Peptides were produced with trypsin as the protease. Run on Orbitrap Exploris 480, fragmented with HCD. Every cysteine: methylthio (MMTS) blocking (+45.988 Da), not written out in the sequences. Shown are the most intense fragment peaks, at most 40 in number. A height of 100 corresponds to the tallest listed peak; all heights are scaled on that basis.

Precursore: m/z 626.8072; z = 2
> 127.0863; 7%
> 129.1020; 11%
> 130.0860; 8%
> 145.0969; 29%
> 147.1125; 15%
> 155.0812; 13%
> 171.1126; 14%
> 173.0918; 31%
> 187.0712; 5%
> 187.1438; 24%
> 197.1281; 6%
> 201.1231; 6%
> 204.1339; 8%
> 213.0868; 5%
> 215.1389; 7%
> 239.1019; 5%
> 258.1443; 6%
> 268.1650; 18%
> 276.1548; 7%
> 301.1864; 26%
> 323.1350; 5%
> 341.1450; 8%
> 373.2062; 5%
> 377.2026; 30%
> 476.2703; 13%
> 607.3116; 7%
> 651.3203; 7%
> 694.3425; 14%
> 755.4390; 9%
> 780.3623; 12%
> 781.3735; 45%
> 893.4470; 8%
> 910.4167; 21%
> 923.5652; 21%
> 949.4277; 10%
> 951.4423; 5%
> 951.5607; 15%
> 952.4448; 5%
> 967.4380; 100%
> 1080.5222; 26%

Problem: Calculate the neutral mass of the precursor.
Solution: With 1.00728 as the proton mass, (m/z − 1.00728) × 2 = 1251.600 Da.

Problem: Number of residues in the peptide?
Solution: 12 residues.

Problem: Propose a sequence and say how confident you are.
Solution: ATLGESSMVTEK (prob. 0.99)

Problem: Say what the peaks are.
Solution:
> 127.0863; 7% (unknown)
> 129.1020; 11% (y1-H2O)
> 130.0860; 8% (y1-NH3)
> 145.0969; 29% (a2)
> 147.1125; 15% (y1)
> 155.0812; 13% (b2-H2O)
> 171.1126; 14% (internal LG)
> 173.0918; 31% (b2)
> 187.0712; 5% (internal GE)
> 187.1438; 24% (internal TL-CO)
> 197.1281; 6% (internal TL-H2O)
> 201.1231; 6% (internal VT)
> 204.1339; 8% (unknown)
> 213.0868; 5% (unknown)
> 215.1389; 7% (internal TL)
> 239.1019; 5% (unknown)
> 258.1443; 6% (y2-H2O)
> 268.1650; 18% (b3-H2O)
> 276.1548; 7% (y2)
> 301.1864; 26% (unknown)
> 323.1350; 5% (unknown)
> 341.1450; 8% (unknown)
> 373.2062; 5% (unknown)
> 377.2026; 30% (y3)
> 476.2703; 13% (y4)
> 607.3116; 7% (y5)
> 651.3203; 7% (unknown)
> 694.3425; 14% (y6)
> 755.4390; 9% (unknown)
> 780.3623; 12% (unknown)
> 781.3735; 45% (y7)
> 893.4470; 8% (unknown)
> 910.4167; 21% (y8)
> 923.5652; 21% (unknown)
> 949.4277; 10% (y9-H2O)
> 951.4423; 5% (unknown)
> 951.5607; 15% (unknown)
> 952.4448; 5% (unknown)
> 967.4380; 100% (y9)
> 1080.5222; 26% (y10)

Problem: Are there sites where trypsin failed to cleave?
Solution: No missed cleavages.

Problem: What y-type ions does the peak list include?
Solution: y1, y2, y3, y4, y5, y6, y7, y8, y9 and y10.

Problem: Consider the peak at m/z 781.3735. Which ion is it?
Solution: The ion observed at m/z 781.3735 is y7. It represents the last 7 residues (SSMVTEK), charge 1+.